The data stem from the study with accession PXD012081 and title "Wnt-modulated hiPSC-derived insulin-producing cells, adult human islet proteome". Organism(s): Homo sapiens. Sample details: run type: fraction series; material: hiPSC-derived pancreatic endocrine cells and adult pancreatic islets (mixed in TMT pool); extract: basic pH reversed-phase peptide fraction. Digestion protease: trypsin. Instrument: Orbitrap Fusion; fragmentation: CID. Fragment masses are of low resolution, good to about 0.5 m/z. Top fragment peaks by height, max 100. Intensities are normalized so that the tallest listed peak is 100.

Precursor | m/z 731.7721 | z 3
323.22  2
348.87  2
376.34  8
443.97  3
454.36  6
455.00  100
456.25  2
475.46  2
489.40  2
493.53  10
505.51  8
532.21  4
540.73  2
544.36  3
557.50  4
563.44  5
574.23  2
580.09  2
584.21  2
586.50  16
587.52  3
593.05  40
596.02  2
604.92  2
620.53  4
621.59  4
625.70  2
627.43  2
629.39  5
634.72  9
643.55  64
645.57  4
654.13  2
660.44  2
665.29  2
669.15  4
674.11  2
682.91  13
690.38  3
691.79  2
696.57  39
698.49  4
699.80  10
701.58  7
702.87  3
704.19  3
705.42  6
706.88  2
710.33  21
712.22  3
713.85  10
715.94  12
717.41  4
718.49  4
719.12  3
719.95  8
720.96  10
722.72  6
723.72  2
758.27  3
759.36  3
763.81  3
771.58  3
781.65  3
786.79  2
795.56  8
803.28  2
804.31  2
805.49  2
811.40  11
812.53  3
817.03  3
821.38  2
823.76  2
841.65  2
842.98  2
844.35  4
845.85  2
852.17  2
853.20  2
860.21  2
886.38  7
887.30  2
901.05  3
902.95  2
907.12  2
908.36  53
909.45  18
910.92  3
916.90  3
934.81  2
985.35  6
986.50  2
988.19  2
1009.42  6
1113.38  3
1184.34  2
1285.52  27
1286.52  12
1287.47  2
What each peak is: y1 376.34 | y3 586.50 | y5 811.40 | y6 908.36 | y6^2+ 455.00 | y7 1009.42 | y8^2+ 540.73 | y9^2+ 604.92 | b3 544.36 | b5 758.27 | b6 886.38 | b7 985.35 | b8 1113.38 | b9^2+ 593.05 | b10 1285.52 | b10^2+ 643.55 | b11-H2O^2+ 682.91 | b13-H2O^2+ 795.56 | b10-H2O^2+ or b10-NH3^2+ 634.72 | y3 iso1 587.52 | y5 iso1 812.53 | b6 iso1 887.30 | b7 iso1 986.50 | b10 iso1 1286.52
Best match: [TMT6plex]-NTVTLQVQATPPQPIK[TMT6plex] - near certain
Theoretical neutral mass: 2192.2934 Da | Stretches of unproven order: N1-V3, T4-L5, P12-Q13, P14-I15